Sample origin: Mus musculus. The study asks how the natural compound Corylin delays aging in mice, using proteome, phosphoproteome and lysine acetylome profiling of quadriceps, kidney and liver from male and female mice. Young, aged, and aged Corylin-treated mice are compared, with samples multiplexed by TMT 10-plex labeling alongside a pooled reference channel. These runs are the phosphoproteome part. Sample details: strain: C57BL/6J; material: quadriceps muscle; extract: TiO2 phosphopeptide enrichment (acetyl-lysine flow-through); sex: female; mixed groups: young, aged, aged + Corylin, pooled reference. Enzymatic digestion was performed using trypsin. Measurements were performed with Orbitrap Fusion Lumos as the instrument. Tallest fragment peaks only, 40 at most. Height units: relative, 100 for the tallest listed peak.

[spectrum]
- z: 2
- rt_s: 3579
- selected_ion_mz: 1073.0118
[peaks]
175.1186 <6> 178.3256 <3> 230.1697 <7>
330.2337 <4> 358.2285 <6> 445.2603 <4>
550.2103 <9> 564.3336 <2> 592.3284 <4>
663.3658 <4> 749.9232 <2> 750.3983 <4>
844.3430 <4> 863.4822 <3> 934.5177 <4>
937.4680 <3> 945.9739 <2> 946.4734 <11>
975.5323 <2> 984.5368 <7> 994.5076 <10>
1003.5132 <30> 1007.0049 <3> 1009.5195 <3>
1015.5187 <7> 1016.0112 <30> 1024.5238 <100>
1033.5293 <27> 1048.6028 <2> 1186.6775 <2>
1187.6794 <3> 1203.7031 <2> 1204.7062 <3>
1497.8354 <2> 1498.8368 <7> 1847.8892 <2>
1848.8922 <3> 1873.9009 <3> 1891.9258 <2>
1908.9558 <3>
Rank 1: [TMT6plex]-QSFASLALRPQS[Phospho]PC[Methylthio]ER (very high)
Modifications: a TMT 6/10/11-plex tag on the N-terminus, phosphorylation on S12 and methylthio (MMTS) blocking on C14
Share of listed intensity explained: 21%
Bonds covered: 10 of 15
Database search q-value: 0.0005
From protein: Ankyrin 3, epithelial (Ank3, S4R2S8)
Residues: 1410-1425
Protein's organism: Mus musculus
Neutral mass: 2144.009 Da
Order not fixed by the main ion series: L8-R9, P10-S12, P13-E15
Marked peaks: 550.2103 y4, 230.1697 cleaved tag, 358.2285 b1, 175.1186 y1, 592.3284 b3, 445.2603 b2, 330.2337 a1, 663.3658 b4, 844.3430 y7-H3PO4, 750.3983 b5, 934.5177 b7, 863.4822 b6, 1204.7062 b9 13C, 1497.8354 b12-H3PO4, 1203.7031 b9, 1186.6775 b9-NH3, 564.3336 a3